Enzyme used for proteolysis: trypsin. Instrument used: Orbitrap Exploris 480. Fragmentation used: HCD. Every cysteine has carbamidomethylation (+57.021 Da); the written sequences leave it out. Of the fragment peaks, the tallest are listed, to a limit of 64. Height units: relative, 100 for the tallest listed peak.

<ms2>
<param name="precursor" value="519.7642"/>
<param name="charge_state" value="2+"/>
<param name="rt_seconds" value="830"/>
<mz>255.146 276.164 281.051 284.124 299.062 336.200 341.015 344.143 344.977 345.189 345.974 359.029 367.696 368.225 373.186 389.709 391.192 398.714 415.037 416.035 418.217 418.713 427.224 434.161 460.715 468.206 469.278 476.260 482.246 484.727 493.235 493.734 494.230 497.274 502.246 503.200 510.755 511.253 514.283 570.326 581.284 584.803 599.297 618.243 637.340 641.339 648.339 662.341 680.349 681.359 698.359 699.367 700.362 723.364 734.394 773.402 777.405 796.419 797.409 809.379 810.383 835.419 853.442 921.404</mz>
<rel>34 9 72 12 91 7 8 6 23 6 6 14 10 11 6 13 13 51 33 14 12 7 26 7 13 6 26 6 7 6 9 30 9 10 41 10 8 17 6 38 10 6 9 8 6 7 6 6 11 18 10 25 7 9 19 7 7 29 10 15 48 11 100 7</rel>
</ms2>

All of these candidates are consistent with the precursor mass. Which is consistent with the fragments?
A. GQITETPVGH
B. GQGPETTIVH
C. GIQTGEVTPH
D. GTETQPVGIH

GQGPETTIVH (B).

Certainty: firm, 99%
Interpreted peaks: 255.146 [y2] | 368.225 [y3] | 469.278 [y4] | 570.326 [y5] | 699.367 [y6] | 796.419 [y7] | 398.714 [y7++] | 853.442 [y8] | 427.224 [y8++] | 681.359 [y6-H2O] | 389.709 [y7-H2O++] | 418.217 [y8-H2O++] | 482.246 [y9-H2O++] | 510.755 [precursor-H2O++] | 511.253 [precursor-NH3++] | 284.124 [internal-GPE]